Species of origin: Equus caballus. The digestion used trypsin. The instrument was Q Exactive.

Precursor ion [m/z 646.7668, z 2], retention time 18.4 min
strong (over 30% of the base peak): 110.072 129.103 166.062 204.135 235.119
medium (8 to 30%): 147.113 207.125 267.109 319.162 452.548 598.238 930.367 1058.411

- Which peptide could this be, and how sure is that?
  PHEATC(cam)YDDGK
Certainty: secure

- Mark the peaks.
  110.072 [Imm-H]; 129.103 [y1-H2O]; 147.113 [y1]; 204.135 [y2]; 207.125 [a2]; 235.119 [b2]; 267.109 [internal HE]; 319.162 [y3]; 598.238 [y10^2+]; 1058.411 [y9]

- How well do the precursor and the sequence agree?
  With a calculated m/z of 646.7642, the error comes to +4.0 ppm.

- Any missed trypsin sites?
  There are none.

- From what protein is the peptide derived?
  Fibronectin (FN1, Q28377), residues 2381 to 2391.

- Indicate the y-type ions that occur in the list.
  y1, y2, y3, y9 and y10.